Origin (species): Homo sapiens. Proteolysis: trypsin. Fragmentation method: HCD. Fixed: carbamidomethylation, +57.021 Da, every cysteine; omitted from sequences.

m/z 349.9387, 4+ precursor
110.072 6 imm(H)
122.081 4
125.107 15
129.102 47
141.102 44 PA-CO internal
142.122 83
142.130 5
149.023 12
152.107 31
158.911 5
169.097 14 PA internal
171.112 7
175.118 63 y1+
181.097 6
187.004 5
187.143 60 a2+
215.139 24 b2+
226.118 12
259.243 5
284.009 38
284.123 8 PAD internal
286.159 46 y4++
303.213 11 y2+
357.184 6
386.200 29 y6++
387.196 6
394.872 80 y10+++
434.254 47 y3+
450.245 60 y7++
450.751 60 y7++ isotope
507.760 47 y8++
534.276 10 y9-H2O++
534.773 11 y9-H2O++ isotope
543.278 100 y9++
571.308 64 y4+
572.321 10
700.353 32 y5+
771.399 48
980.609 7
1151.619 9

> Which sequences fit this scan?
1) LTPADKAEHMKR, 0.99

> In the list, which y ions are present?
y1, y2, y3, y4, y5, y6, y7, y8, y9 and y10.

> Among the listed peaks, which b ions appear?
b2.

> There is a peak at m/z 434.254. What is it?
The peak at m/z 434.254 comes from y3+, that is, the last 3 residues (MKR), charge 1+.

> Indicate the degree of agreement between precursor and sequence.
Theoretical m/z 349.9396; mass error -2.6 ppm.